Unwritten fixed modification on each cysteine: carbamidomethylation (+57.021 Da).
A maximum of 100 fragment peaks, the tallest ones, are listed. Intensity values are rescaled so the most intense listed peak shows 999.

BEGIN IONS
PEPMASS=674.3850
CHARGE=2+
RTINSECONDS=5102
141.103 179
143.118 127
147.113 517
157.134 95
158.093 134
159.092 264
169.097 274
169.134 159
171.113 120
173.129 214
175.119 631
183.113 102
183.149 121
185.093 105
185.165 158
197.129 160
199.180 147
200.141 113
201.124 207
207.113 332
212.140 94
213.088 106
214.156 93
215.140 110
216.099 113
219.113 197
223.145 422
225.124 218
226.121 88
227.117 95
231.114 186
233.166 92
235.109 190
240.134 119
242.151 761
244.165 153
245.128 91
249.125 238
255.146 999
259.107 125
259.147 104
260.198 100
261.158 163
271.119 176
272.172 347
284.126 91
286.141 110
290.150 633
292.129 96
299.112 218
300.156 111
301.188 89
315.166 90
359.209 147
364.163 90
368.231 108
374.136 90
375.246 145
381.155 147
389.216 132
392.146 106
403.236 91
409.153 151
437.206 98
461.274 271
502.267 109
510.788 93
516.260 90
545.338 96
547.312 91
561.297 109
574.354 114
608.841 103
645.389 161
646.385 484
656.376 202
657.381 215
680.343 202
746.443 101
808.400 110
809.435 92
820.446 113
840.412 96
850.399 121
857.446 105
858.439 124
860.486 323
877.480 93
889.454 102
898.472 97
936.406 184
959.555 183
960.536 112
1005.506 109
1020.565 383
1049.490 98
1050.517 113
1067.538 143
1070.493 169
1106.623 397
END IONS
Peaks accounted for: 147.113 = y1; 260.198 = y2; 461.274 = y4; 574.354 = y5; 645.389 = y6; 746.443 = y7; 860.486 = y8; 959.555 = y9; 1106.623 = y10; 242.151 = b2; 389.216 = b3; 608.841 = y11-H2O 2+; 225.124 = b2-NH3; 214.156 = a2
Suggested sequence: IQFVNTAISNIK [0.99]
Calculated monoisotopic mass: 1346.7558 Da | Cleavages seen: 9 of 11 | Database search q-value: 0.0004 | Organism: Bombyx mori

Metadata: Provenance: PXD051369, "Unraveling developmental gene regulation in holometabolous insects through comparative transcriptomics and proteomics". The sample was obtained from Bombyx mori. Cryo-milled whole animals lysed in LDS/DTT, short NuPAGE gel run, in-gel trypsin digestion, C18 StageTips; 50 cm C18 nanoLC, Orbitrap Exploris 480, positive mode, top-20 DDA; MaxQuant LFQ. The peptides come from proteins digested with trypsin. Tandem mass spectra were obtained on Orbitrap Exploris 480 by means of HCD fragmentation.